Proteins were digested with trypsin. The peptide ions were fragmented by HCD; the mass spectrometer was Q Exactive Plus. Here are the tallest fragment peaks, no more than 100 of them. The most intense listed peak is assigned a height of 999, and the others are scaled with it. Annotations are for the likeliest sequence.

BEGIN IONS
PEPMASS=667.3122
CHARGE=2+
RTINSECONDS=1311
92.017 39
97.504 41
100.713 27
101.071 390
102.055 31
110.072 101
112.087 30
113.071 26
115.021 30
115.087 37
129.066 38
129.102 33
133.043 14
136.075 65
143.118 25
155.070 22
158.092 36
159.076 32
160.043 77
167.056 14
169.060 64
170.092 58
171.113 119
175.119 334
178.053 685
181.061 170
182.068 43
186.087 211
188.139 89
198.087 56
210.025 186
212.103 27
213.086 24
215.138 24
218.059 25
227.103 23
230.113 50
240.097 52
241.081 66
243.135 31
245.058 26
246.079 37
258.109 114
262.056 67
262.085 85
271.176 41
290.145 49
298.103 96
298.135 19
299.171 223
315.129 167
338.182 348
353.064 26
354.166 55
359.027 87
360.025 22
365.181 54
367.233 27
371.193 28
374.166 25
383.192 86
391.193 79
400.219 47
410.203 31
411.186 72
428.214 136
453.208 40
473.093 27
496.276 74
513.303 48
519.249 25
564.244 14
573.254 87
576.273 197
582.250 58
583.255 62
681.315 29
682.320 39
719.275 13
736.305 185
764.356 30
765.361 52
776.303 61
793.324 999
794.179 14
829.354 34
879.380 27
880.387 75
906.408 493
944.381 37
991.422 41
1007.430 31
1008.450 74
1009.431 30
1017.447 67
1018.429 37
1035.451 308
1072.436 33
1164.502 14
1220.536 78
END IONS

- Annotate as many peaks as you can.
  101.071 imm. Q, 102.055 imm. E, 112.087 imm. R-17, 133.043 imm. C(cam), 143.118 a2, 158.092 y1-17, 171.113 b2, 175.119 y1, 186.087 GQ internal, 212.103 QT-18 internal, 215.138 EL-28 internal, 218.059 GC(cam) internal, 230.113 QT internal, 240.097 QE-18 internal, 243.135 EL internal, 258.109 QE internal, 271.176 a3, 290.145 y2, 299.171 b3, 315.129 GQE internal, 371.193 QEL internal, 374.166 y3-17, 391.193 y3, 400.219 a4, 410.203 b4-18, 411.186 b4-17, 428.214 b4, 519.249 y4, 573.254 y10-18^2, 576.273 y5, 719.275 y6-17, 736.305 y6, 776.303 y7-17, 793.324 y7, 906.408 y8, 1017.447 y9-18, 1018.429 y9-17, 1035.451 y9, 1220.536 y11

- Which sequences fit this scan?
  LGQELGC(cam)GQTDR
How sure: 99%
Lower-ranked matches: -

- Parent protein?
  Repetin (RPTN, Q6XPR3), residues 277 to 288.